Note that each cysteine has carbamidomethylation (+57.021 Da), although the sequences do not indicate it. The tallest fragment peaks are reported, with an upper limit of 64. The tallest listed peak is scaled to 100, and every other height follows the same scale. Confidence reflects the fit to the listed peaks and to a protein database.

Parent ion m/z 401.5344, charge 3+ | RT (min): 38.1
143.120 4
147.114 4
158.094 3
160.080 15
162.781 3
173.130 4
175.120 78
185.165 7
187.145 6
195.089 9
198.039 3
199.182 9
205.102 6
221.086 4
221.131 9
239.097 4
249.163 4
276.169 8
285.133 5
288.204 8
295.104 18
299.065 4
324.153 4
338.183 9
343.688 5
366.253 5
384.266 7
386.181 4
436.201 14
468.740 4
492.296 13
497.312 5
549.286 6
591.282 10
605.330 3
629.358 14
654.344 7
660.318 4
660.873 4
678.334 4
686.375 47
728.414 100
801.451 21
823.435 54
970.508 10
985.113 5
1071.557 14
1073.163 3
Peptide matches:
1) MTFHGHGFLR, near certain
Monoisotopic mass: 1201.5815 Da
Mass error: -0.1 ppm
Bonds covered: 8 of 9
Taxon: Homo sapiens
Observed mass: 1201.581 Da
Peak assignments: 175.120 -> y(1), 288.204 -> y(2), 492.296 -> y(4), 629.358 -> y(5), 686.375 -> y(6), 343.688 -> y(6)^2, 823.435 -> y(7), 970.508 -> y(8), 1071.557 -> y(9), 158.094 -> y(1)-NH3, 205.102 -> a(2), 195.089 -> HG internal

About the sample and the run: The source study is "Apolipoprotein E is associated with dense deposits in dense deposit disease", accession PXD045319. Organism of origin: Homo sapiens. FFPE kidney sections; glomeruli laser-microdissected, heat-extracted in Tris/zwittergent, reduced (TCEP), alkylated, trypsin/LysC digested; nanoLC C18 80-min gradient, DDA on Orbitrap Exploris 480 or Q Exactive HF. Proteins were digested with trypsin.